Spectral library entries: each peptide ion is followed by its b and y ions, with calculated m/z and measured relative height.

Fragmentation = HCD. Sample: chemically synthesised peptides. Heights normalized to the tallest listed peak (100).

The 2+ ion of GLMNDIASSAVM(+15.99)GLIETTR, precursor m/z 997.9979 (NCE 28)
1) 175.119|14 "y1"
2) 276.167|9 "y2"
3) 377.214|20 "y3"
4) 506.257|46 "y4"
5) 531.223|26 "b5"
6) 619.341|31 "y5"
7) 644.307|26 "b6"
8) 715.344|14 "b7"
9) 789.446|46 "y7"
10) 802.376|9 "b8"
11) 889.408|3 "b9"
12) 912.945|6 "y17^2+"
13) 936.482|43 "y8"
14) 960.445|9 "b10"
15) 1035.550|40 "y9"
16) 1059.514|3 "b11"
17) 1106.587|34 "y10"
18) 1193.620|46 "y11"
19) 1280.651|86 "y12"
20) 1351.689|100 "y13"
21) 1376.655|9 "b14"
22) 1464.773|14 "y14"
23) 1579.800|3 "y15"

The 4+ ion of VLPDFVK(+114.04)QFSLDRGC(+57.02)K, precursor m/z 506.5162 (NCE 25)
1) 213.160|10 "b2"
2) 260.637|1 "y4^2+"
3) 418.208|2 "y7^2+"
4) 451.563|2 "y10^3+"
5) 491.742|3 "y8^2+"
6) 533.608|1 "y12^3+"
7) 555.772|3 "y9^2+"
8) 604.302|100 "y14^3+"
9) 641.996|3 "y15^3+"
10) 676.841|4 "y10^2+"
11) 726.375|2 "y11^2+"
12) 799.909|5 "y12^2+"
13) 835.409|2 "y7"
14) 857.422|4 "y13^2+"

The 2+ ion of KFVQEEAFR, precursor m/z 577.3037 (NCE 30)
1) 175.119|12 "y1"
2) 276.171|16 "b2"
3) 322.187|4 "y2"
4) 375.239|10 "b3"
5) 390.188|1 "y6^2+"
6) 393.224|11 "y3"
7) 439.722|1 "y7^2+"
8) 513.256|1 "y8^2+"
9) 522.267|14 "y4"
10) 632.340|2 "b5"
11) 651.310|28 "y5"
12) 779.368|54 "y6"
13) 832.420|2 "b7"
14) 878.437|100 "y7"
15) 979.488|2 "b8"
16) 1025.505|90 "y8"

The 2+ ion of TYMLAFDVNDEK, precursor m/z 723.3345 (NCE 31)
1) 147.113|3 "y1"
2) 265.118|100 "b2"
3) 276.155|10 "y2"
4) 391.182|9 "y3"
5) 396.159|29 "b3"
6) 505.225|22 "y4"
7) 509.243|3 "b4"
8) 580.280|1 "b5"
9) 604.294|24 "y5"
10) 719.321|23 "y6"
11) 866.389|46 "y7"
12) 937.426|67 "y8"
13) 1050.510|38 "y9"
14) 1181.551|33 "y10"

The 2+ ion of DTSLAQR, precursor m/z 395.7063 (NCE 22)
1) 175.119|7 "y1"
2) 217.082|27 "b2"
3) 287.669|4 "y5^2+"
4) 303.178|10 "y2"
5) 304.114|5 "b3"
6) 338.193|3 "y6^2+"
7) 374.215|54 "y3"
8) 487.299|29 "y4"
9) 574.331|100 "y5"

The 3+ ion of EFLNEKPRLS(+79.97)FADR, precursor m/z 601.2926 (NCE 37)
1) 175.119|100 "y1"
2) 181.095|4 "y3^2+"
3) 277.118|40 "b2"
4) 290.146|5 "y2"
5) 361.183|8 "y3"
6) 508.251|23 "y4"
7) 521.247|21 "y8^2+"
8) 585.295|13 "y9^2+"
9) 763.380|10 "y12^2+"

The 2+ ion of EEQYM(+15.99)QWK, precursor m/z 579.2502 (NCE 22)
1) 147.113|45 "y1"
2) 259.092|19 "b2"
3) 333.192|40 "y2"
4) 386.178|4 "y5^2+"
5) 387.151|10 "b3"
6) 450.208|51 "y6^2+"
7) 461.251|45 "y3"
8) 514.729|5 "y7^2+"
9) 550.214|4 "b4"
10) 608.286|78 "y4"
11) 697.250|4 "b5"
12) 771.349|100 "y5"
13) 825.308|4 "b6"
14) 899.408|41 "y6"
15) 1011.388|6 "b7"

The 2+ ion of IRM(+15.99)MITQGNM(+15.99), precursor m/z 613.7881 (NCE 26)
1) 166.053|99 "y1"
2) 270.192|4 "b2"
3) 280.096|23 "y2"
4) 337.118|32 "y3"
5) 445.733|5 "b7^2+"
6) 465.176|17 "y4"
7) 474.244|8 "b8^2+"
8) 531.265|19 "b9^2+"
9) 548.268|14 "b4"
10) 566.224|45 "y5"
11) 661.352|100 "b5"
12) 679.308|5 "y6"
13) 762.400|45 "b6"
14) 890.459|72 "b7"
15) 947.480|28 "b8"
16) 1061.523|50 "b9"

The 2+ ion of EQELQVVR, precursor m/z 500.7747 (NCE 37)
1) 175.119|65 "y1"
2) 258.108|11 "b2"
3) 274.187|43 "y2"
4) 373.256|68 "y3"
5) 387.151|3 "b3"
6) 501.314|100 "y4"
7) 614.398|74 "y5"
8) 743.441|92 "y6"
9) 871.500|2 "y7"

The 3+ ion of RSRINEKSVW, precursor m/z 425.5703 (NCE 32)
1) 200.624|3 "b3^2+"
2) 205.097|81 "y1"
3) 304.166|6 "y2"
4) 314.188|8 "b5^2+"
5) 378.709|27 "b6^2+"
6) 442.757|100 "b7^2+"
7) 486.273|73 "b8^2+"
8) 535.807|50 "b9^2+"
9) 627.369|3 "b5"
10) 756.411|13 "b6"

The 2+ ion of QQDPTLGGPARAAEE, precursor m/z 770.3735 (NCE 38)
1) 148.060|5 "y1"
2) 257.124|10 "b2"
3) 277.103|2 "y2"
4) 372.151|6 "b3"
5) 575.278|6 "y5"
6) 584.801|2 "y12^2+"
7) 646.315|2 "y6"
8) 683.336|1 "b6"
9) 696.847|2 "b14^2+"
10) 743.368|16 "y7"
11) 800.390|23 "y8"
12) 857.411|100 "y9"
13) 970.495|35 "y10"
14) 1071.543|16 "y11"
15) 1168.596|88 "y12"
16) 1283.623|15 "y13"

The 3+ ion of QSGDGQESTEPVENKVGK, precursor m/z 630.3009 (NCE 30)
1) 147.113|6 "y1"
2) 216.098|4 "b2"
3) 431.298|2 "y4"
4) 435.756|59 "y8^2+"
5) 445.168|4 "b5"
6) 500.277|3 "y9^2+"
7) 545.341|6 "y5"
8) 550.801|4 "y10^2+"
9) 573.226|6 "b6"
10) 594.317|9 "y11^2+"
11) 658.838|14 "y12^2+"
12) 674.383|17 "y6"
13) 702.269|5 "b7"
14) 751.378|17 "y14^2+"
15) 773.452|9 "y7"
16) 837.402|8 "y16^2+"
17) 870.504|100 "y8"
18) 880.919|9 "y17^2+"
19) 999.547|13 "y9"
20) 1019.391|2 "b10"
21) 1100.595|6 "y10"
22) 1187.627|4 "y11"

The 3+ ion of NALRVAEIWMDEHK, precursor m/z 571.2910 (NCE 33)
1) 147.113|12 "y1"
2) 186.087|8 "b2"
3) 207.111|2 "y3^2+"
4) 284.172|23 "y2"
5) 299.171|2 "b3"
6) 313.193|2 "b6^2+"
7) 330.145|5 "y5^2+"
8) 377.714|7 "b7^2+"
9) 413.214|11 "y3"
10) 423.184|11 "y6^2+"
11) 455.272|5 "b4"
12) 479.726|3 "y7^2+"
13) 527.296|3 "b9^2+"
14) 528.241|26 "y4"
15) 554.341|3 "b5"
16) 625.378|10 "b6"
17) 659.282|56 "y5"
18) 707.351|3 "y11^2+"
19) 754.421|100 "b7"
20) 763.893|15 "y12^2+"
21) 799.411|11 "y13^2+"
22) 845.361|48 "y6"
23) 867.505|50 "b8"
24) 958.445|6 "y7"
25) 1053.584|5 "b9"
26) 1087.488|2 "y8"

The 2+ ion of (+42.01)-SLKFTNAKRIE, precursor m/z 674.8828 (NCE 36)
1) 148.060|1 "y1"
2) 371.229|3 "b3"
3) 416.238|3 "y7^2+"
4) 417.246|12 "y3"
5) 489.772|5 "y8^2+"
6) 518.297|12 "b4"
7) 544.814|6 "b9^2+"
8) 545.341|11 "y4"
9) 553.819|13 "y9^2+"
10) 601.356|4 "b10^2+"
11) 610.362|6 "y10^2+"
12) 616.378|11 "y5"
13) 619.345|1 "b5"
14) 730.421|22 "y6"
15) 831.468|63 "y7"
16) 978.537|100 "y8"
17) 1106.632|15 "y9"